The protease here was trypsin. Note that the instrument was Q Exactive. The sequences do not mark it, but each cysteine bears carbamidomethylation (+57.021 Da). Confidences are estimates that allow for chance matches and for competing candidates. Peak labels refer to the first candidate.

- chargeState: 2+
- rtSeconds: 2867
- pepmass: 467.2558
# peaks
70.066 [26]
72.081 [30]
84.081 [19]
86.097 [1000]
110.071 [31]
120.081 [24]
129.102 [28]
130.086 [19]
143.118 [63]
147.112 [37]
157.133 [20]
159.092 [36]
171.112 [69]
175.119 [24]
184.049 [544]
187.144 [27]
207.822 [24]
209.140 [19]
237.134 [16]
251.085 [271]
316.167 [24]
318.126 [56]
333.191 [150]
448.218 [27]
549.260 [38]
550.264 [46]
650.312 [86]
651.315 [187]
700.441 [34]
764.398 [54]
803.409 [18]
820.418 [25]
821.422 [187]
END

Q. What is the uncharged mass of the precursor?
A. 932.497 Da = 2 × (m/z − 1.00728).

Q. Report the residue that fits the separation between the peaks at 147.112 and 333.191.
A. The observed gap, 186.079, agrees with the residue mass of tryptophan (W), 186.079.

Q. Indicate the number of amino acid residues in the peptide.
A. 8 residues in total.

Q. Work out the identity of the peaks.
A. {"y1+ +K": 147.11, "y2+ +W": 333.19, "y3+ +D": 448.22, "y4+ +T": 549.26, "y5+ +T": 650.31, "y7+ +GI": 820.42, "b2+ +LG": 171.11, "y1-H2O+": 129.10, "y1-NH3+": 130.09, "y2-NH3+": 316.17, "a2+": 143.12, "internal-TTD": 318.13, "immonium K-NH3": 84.08, "immonium L/I": 86.10, "immonium W": 159.09}

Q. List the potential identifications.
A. LGITTDWK, 0.99

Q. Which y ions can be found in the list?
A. y1, y2, y3, y4, y5 and y7.

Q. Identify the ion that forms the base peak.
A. The ion observed at m/z 86.097 is immonium L/I. It represents the immonium ion of leucine or isoleucine.

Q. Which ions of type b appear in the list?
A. b2.